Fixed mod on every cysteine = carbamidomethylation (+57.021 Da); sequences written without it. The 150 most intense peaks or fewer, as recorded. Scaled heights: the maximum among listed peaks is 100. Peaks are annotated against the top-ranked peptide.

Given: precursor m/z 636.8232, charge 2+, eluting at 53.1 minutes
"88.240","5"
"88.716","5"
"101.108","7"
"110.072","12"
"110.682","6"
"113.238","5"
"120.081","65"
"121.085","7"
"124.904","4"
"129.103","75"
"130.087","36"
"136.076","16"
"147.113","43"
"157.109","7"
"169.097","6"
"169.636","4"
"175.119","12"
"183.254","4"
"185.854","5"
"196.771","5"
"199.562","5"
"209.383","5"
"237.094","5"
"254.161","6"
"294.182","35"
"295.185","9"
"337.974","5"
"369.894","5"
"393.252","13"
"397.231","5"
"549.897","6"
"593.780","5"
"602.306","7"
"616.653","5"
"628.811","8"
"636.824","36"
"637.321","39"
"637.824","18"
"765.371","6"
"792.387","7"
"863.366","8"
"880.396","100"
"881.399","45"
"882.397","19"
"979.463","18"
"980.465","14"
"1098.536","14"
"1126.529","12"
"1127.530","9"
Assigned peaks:
147.11 → y1
294.18 → y2
393.25 → y3
254.16 → b2
602.31 → b6
765.37 → b7
880.40 → b8
979.46 → b9
1126.53 → b10
129.10 → y1-H2O
130.09 → y1-NH3
1098.54 → y10-H2O
863.37 → b8-NH3
636.82 → precursor++
101.11 → Imm-K
120.08 → Imm-F
136.08 → Imm-Y
121.09 → Imm-F 13C
295.19 → y2 13C
637.32 → precursor++ 13C
637.82 → precursor++ 13C2
881.40 → b8 13C
882.40 → b8 13C2
980.47 → b9 13C
1127.53 → b10 13C
Candidate peptides:
1. RPGYGAYDVFK (99%)
Mass error: +1.6 ppm; Bonds covered: 6 of 10; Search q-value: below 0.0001; Observed mass: 1271.632 Da; Residues whose order the peaks leave open: R1-P2, G3-A6

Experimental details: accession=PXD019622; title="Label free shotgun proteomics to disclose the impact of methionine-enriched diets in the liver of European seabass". This sample is of Dicentrarchus labrax origin. Sample conditions: material: liver; time: 85 days of feeding. Proteins were subjected to digestion with trypsin. Spectrometer: Q Exactive.